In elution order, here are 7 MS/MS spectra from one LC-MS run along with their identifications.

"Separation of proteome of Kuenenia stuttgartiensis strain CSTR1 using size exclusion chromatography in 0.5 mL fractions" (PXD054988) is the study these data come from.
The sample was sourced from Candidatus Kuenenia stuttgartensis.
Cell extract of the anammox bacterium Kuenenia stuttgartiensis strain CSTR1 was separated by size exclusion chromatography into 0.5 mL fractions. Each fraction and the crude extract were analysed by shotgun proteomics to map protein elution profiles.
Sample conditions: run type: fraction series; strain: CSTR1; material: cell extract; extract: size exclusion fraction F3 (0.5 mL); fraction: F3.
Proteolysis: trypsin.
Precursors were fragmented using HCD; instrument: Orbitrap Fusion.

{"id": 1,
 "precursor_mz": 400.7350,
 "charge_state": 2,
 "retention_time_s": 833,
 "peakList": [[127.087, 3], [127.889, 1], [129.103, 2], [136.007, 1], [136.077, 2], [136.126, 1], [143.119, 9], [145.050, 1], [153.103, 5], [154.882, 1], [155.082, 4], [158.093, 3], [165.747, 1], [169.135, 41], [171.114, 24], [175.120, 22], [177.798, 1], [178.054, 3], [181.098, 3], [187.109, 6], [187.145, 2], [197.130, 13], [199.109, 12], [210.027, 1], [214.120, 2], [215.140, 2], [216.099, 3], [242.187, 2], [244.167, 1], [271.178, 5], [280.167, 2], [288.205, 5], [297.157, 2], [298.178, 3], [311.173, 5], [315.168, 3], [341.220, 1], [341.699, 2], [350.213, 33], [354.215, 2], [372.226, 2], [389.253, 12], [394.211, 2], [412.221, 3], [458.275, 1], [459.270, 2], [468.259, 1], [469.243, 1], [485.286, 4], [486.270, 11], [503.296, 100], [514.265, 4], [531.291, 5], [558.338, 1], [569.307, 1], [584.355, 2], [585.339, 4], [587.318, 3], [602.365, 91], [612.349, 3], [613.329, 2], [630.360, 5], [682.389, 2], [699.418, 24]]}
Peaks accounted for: y1 +R = 175.120, y2 +I = 288.205, y3 +T = 389.253, y4 +N = 503.296, y5 +V = 602.365, y6 +P = 699.418, y6 2+ = 350.213, b2 +TP = 199.109, b3 +V = 298.178, b4 +N = 412.221, y1-NH3 = 158.093, y2-NH3 = 271.178, y3-NH3 = 372.226, y4-H2O = 485.286, y4-NH3 = 486.270, y5-H2O = 584.355, y5-NH3 = 585.339, y6-NH3 = 682.389, y6-NH3 2+ = 341.699, b2-H2O = 181.098, b3-H2O = 280.167, b4-H2O = 394.211, a2 = 171.114, int. PV-CO = 169.135, int. TI-CO = 187.145, int. PV = 197.130, int. VN = 214.120, int. TI = 215.140, int. NT = 216.099, int. VNT-H2O = 297.157, int. PVN = 311.173, int. VNT = 315.168
First choice: TPVNTIR - 99%

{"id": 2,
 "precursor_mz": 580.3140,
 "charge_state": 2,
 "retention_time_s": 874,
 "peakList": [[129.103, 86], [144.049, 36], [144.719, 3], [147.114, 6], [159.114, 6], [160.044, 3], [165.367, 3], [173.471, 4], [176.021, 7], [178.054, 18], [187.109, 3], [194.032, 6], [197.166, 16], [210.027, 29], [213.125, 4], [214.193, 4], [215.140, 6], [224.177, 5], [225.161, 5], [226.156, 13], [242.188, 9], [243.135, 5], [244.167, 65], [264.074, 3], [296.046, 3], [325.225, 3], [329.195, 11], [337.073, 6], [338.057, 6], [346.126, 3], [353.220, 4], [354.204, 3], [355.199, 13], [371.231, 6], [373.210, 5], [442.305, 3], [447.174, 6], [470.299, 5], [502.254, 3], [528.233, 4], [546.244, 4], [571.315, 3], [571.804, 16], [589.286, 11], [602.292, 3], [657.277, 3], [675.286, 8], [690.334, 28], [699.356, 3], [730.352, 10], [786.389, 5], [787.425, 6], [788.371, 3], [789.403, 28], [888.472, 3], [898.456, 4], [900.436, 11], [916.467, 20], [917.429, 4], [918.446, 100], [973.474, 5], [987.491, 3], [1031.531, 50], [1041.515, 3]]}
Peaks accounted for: y1 +K = 147.114, y2 +P = 244.167, y3 +E = 373.210, y4 +E = 502.254, y5 +S = 589.286, y6 +T = 690.334, y7 +V = 789.403, y8 +E = 918.446, y9 +I = 1031.531, b2 +KI = 242.188, b3 +E = 371.231, b4 +V = 470.299, b7 +TSE = 787.425, b8 +E = 916.467, y1-H2O = 129.103, y2-H2O = 226.156, y3-H2O = 355.199, y8-H2O = 900.436, b2-H2O = 224.177, b2-NH3 = 225.161, b3-H2O = 353.220, b3-NH3 = 354.204, b8-H2O = 898.456, a2 = 214.193, a4 = 442.305, a8 = 888.472, p-H2O 2+ = 571.315, p-NH3 2+ = 571.804, int. IE-CO = 215.140, int. IE = 243.135, int. SEE = 346.126, int. TSEE = 447.174
First choice: KIEVTSEEPK - 99%
Apparently also in the isolation window: SVGSVGAGTDPGR (2+, m/z 580.29): b2 = 187.109, y3 = 329.195, y6 = 602.292, y8 = 730.352, y11 = 973.474

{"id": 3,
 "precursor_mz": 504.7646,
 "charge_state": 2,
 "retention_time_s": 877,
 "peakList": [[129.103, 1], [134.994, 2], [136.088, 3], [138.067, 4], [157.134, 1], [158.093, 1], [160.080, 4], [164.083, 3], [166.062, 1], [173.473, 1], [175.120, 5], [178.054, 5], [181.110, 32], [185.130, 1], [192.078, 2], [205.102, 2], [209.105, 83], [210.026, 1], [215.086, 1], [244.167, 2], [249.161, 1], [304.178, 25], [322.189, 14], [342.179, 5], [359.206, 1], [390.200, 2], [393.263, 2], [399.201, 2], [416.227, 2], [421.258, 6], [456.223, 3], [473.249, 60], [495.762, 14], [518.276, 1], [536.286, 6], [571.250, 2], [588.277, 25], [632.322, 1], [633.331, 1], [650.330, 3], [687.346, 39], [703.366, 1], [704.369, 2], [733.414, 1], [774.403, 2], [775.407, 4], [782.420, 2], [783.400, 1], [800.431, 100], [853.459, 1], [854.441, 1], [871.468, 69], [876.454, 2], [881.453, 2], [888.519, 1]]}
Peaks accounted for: y1 +R = 175.120, y3 +PS = 359.206, y4 +G = 416.227, y5 +G = 473.249, y6 +D = 588.277, y7 +V = 687.346, y8 +L = 800.431, y9 +A = 871.468, b2 +HA = 209.105, b3 +L = 322.189, b4 +V = 421.258, b5 +D = 536.286, b7 +GG = 650.330, y1-NH3 = 158.093, y3-NH3 = 342.179, y4-NH3 = 399.201, y5-NH3 = 456.223, y6-NH3 = 571.250, y8-H2O = 782.420, y8-NH3 = 783.400, y9-H2O = 853.459, y9-NH3 = 854.441, b3-H2O = 304.178, b5-H2O = 518.276, b7-H2O = 632.322, a2 = 181.110, a4 = 393.263, p-H2O 2+ = 495.762, int. AL-CO = 157.134, int. AL = 185.130
First choice: HALVDGGPSR - 99%

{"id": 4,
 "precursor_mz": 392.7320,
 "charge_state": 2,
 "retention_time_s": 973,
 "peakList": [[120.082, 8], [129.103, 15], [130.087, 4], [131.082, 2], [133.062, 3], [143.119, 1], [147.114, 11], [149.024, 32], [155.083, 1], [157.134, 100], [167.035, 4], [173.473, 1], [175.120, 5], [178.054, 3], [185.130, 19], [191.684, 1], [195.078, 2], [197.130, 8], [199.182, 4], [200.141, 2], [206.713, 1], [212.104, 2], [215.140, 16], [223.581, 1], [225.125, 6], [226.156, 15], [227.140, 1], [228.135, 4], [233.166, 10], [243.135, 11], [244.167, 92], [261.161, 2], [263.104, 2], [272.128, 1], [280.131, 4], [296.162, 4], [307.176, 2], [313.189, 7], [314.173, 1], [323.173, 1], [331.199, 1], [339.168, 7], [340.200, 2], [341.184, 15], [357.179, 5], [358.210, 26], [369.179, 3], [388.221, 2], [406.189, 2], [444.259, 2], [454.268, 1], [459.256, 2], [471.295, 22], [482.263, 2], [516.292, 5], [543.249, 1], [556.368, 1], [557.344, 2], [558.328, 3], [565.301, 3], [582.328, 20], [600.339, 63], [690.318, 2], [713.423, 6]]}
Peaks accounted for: y1 +K = 147.114, y2 +P = 244.167, y3 +N = 358.210, y4 +I = 471.295, y5 +E = 600.339, y6 +L = 713.423, b2 +AL = 185.130, b3 +E = 314.173, y1-H2O = 129.103, y1-NH3 = 130.087, y2-H2O = 226.156, y2-NH3 = 227.140, y3-H2O = 340.200, y3-NH3 = 341.184, y4-NH3 = 454.268, y5-H2O = 582.328, b3-H2O = 296.162, a2 = 157.134, int. IN-CO = 200.141, int. NP = 212.104, int. LE-CO = 215.140, int. LE-H2O = 225.125, int. IN = 228.135, int. LE = 243.135, int. EIN-H2O = 339.168, int. EIN = 357.179
First choice: ALEINPK - 99%

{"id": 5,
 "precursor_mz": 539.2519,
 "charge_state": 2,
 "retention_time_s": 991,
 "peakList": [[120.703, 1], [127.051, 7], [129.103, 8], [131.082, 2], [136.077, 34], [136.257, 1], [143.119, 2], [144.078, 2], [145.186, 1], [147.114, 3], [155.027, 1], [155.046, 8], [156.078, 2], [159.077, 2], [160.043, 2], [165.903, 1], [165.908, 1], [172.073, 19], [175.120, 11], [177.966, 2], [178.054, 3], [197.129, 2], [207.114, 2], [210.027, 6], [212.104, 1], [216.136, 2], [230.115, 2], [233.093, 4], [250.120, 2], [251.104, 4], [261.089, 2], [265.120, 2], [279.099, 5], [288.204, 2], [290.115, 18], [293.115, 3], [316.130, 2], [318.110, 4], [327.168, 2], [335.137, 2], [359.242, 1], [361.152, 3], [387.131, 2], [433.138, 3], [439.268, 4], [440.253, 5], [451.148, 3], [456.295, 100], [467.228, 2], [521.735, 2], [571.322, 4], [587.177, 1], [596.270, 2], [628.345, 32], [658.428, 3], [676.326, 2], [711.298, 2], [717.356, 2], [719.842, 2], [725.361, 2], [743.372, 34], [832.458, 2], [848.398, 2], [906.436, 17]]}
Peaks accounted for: y1 +R = 175.120, y2 +L = 288.204, y3 +A = 359.242, y4 +P = 456.295, y5 +D = 571.322, y6 +G = 628.345, y7 +D = 743.372, y8 +Y = 906.436, b2 +GN = 172.073, b3 +Y = 335.137, y4-NH3 = 439.268, y7-H2O = 725.361, b2-NH3 = 155.046, b3-NH3 = 318.110, b4-NH3 = 433.138, a2 = 144.078, int. YD-CO = 251.104, int. YD = 279.099, int. YDGD = 451.148, immonium Y = 136.077
First choice: GNYDGDPALR - 99%

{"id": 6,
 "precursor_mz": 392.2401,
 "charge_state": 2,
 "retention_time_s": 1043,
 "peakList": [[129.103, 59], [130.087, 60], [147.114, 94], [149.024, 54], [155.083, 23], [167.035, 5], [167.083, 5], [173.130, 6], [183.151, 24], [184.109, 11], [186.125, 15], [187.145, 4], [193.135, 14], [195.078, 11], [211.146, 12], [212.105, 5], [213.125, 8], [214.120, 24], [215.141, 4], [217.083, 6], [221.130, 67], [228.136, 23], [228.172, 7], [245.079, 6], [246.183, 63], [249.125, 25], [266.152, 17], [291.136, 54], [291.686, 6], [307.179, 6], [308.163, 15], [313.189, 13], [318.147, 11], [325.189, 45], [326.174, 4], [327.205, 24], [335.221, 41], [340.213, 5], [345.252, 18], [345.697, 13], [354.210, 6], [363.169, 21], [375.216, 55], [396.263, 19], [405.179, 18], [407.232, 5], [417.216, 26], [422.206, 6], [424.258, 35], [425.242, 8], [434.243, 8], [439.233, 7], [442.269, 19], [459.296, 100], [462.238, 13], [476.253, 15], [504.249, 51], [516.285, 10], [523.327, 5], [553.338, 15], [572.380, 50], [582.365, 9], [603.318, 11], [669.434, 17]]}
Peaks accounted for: y1 +K = 147.114, y2 +V = 246.183, y3 +V = 345.252, y4 +N = 459.296, y5 +L = 572.380, y6 +P = 669.434, y6 2+ = 335.221, b2 +NP = 212.105, b3 +L = 325.189, b4 +N = 439.233, y1-H2O = 129.103, y1-NH3 = 130.087, y2-H2O = 228.172, y4-NH3 = 442.269, b2-NH3 = 195.078, b3-H2O = 307.179, b3-NH3 = 308.163, b4-NH3 = 422.206, a2 = 184.109, int. NVV = 313.189, int. LNV = 327.205, int. PLNV = 424.258, int. PLNVV = 523.327
First choice: NPLNVVK - 99%

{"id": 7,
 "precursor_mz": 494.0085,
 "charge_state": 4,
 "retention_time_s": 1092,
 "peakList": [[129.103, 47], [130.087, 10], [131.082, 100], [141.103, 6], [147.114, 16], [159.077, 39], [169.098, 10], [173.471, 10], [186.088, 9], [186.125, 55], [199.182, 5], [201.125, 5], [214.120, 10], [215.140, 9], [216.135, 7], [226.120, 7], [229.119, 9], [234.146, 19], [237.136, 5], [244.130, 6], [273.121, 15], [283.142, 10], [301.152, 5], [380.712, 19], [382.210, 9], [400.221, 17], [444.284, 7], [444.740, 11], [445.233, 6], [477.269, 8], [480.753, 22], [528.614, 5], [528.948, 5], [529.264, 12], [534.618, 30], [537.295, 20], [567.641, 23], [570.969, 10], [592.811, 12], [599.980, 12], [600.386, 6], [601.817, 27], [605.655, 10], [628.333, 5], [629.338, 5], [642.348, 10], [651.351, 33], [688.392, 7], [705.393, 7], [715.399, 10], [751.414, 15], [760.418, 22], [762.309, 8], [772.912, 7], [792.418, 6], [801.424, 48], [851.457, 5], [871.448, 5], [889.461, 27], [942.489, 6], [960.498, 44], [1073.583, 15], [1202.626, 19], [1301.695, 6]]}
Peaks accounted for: y1 +K = 147.114, y2 +S = 234.146, y4 +PI = 444.284, y5 +R = 600.386, y6 +C[Carbamidomethyl] = 760.418, y6 2+ = 380.712, y7 +E = 889.461, y7 2+ = 445.233, y8 +A = 960.498, y8 2+ = 480.753, y9 +I = 1073.583, y9 2+ = 537.295, y10 +E = 1202.626, y10 2+ = 601.817, y11 +V = 1301.695, y11 2+ = 651.351, y12 2+ +K = 715.399, y12 3+ = 477.269, y13 2+ +D = 772.912, y14 2+ +G = 801.424, y14 3+ = 534.618, y15 3+ +V = 567.641, y16 3+ +N = 605.655, y17 3+ +A = 629.338, b2 +SA = 159.077, b3 +N = 273.121, y1-H2O = 129.103, y1-NH3 = 130.087, y2-H2O = 216.135, y7-H2O = 871.448, y8-H2O = 942.489, y10-H2O 2+ = 592.811, y11-H2O 2+ = 642.348, y14-H2O 2+ = 792.418, a2 = 131.082, int. AN = 186.088, int. NV-CO = 186.125, int. IS = 201.125, int. NV = 214.120, int. VE = 229.119, int. DK = 244.130, int. GDK = 301.152, int. VGDK = 400.221
First choice: SANVGDKVEIAEC[Carbamidomethyl]RPISK - 99%